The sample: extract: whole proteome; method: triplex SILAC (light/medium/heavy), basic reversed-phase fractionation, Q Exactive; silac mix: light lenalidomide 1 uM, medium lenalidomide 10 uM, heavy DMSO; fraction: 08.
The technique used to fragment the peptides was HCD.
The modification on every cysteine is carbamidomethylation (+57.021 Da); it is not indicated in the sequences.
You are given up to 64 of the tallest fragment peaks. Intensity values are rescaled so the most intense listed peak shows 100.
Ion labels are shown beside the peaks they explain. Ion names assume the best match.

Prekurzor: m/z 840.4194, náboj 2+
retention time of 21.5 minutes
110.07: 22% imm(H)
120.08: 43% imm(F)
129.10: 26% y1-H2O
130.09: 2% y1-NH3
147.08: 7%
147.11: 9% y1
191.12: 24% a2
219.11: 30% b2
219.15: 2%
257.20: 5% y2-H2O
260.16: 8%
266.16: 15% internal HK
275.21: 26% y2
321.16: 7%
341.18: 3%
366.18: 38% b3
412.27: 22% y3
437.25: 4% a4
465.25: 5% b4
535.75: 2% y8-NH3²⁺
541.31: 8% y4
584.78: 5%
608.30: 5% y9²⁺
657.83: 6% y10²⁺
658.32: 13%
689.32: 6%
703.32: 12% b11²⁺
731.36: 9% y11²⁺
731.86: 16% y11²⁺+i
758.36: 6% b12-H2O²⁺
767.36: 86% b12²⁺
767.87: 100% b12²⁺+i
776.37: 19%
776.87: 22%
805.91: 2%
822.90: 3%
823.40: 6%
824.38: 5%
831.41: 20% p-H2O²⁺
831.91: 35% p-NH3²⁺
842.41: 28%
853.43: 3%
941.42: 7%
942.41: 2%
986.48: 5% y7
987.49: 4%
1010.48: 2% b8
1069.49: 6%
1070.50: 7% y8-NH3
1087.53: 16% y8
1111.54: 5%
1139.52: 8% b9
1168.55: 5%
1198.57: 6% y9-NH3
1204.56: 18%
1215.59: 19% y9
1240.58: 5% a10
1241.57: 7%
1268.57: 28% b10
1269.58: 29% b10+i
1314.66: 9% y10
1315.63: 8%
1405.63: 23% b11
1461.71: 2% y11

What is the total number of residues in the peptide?
It has 13 residues.

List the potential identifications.
AFFVQTCREEHKK (99%)

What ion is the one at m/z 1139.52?
The peak at m/z 1139.52 belongs to b9, i.e. the first 9 residues (AFFVQTCRE), charge 1+.

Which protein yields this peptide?
High mobility group protein B1 (HMGB1, P09429), residues 17 to 29 (other genes whose proteins hold it: 3).

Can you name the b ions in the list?
b2, b3, b4, b8, b9, b10, b11 and b12.

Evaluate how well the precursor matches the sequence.
Since the calculated m/z is 840.4198, the error works out to -0.4 ppm.